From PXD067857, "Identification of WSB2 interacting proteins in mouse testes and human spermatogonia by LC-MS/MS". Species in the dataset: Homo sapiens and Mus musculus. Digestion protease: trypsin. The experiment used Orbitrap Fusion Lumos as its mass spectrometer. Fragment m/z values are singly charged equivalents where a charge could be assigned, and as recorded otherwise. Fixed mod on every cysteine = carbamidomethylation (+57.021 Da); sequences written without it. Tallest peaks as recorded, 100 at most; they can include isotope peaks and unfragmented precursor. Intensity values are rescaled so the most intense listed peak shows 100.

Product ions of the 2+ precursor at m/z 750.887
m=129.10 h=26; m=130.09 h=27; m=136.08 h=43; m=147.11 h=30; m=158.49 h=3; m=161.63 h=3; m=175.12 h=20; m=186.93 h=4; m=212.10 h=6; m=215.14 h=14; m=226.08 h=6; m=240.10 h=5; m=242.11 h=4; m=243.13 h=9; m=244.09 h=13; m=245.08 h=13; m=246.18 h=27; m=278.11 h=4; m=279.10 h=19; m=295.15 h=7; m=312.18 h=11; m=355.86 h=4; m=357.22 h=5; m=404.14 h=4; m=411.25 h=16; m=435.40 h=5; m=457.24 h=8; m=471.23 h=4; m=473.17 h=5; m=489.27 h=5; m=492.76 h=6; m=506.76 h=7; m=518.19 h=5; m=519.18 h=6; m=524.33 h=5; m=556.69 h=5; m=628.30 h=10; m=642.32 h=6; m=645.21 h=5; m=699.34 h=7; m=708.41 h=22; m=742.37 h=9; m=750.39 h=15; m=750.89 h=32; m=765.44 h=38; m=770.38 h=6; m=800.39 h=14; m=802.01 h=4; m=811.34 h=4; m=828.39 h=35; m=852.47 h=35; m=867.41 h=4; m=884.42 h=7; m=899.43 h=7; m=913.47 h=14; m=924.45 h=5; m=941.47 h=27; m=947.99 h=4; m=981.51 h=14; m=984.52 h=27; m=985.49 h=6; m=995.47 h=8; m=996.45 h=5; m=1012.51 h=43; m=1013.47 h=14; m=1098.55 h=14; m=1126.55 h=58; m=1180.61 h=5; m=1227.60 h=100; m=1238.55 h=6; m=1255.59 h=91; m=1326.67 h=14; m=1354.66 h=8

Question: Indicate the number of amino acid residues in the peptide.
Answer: It has 13 residues.

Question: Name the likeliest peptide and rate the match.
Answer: LENERGELANEVK (98%)

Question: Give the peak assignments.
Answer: a11 1227.60 | b11 1255.59 | b10 1126.55 | b9 1012.51 | b7 828.39 | parent²⁺ 750.89 | y1 147.11 | y2 246.18 | b8 941.47 | y1-NH3 130.09 | a9 984.52 | y1-H2O 129.10 | a12 1326.67 | a2 215.14 | a7 800.39 | a10 1098.55 | a8 913.47 | int EN 244.09 | b11²⁺ 628.30 | b2 243.13 | parent-NH3²⁺ 742.37 | b12 1354.66 | b6 699.34 | b9²⁺ 506.76 | int EN-H2O 226.08 | b5 642.32 | b8-NH3 924.45 | y4 489.27